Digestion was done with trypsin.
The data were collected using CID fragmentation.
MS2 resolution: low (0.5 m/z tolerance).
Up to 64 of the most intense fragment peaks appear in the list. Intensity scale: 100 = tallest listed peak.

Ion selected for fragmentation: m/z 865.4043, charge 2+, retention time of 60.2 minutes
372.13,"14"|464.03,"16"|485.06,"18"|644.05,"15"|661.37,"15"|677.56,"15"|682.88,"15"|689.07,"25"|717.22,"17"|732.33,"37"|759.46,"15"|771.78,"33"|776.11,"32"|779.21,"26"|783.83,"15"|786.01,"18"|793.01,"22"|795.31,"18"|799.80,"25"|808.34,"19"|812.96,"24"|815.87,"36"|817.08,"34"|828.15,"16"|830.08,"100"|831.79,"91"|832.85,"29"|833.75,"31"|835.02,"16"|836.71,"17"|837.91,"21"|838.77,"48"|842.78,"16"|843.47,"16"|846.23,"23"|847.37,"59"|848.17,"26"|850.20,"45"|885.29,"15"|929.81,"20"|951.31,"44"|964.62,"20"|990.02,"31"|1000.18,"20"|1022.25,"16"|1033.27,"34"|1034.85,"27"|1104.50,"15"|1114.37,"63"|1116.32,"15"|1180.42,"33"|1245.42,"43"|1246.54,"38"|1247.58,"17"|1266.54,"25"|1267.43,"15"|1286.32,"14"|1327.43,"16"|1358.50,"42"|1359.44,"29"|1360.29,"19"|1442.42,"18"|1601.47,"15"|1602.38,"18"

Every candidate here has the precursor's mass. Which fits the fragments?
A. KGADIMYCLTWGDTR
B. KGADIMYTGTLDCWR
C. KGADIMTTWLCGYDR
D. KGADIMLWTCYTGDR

Answer: B
Tally of matched b and y ions: 9 for A, 12 for B, 7 for C and 6 for D.

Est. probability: 99%
Fragment matches: 464.03 is y(3), 850.20 is y(7), 951.31 is y(8), 1114.37 is y(9), 1245.42 is y(10), 1358.50 is y(11), 1601.47 is y(14), 372.13 is b(4), 485.06 is b(5), 779.21 is b(7), 1266.54 is b(12), 1246.54 is y(10)+i, 1267.43 is b(12)+i, 1359.44 is y(11)+i, 1602.38 is y(14)+i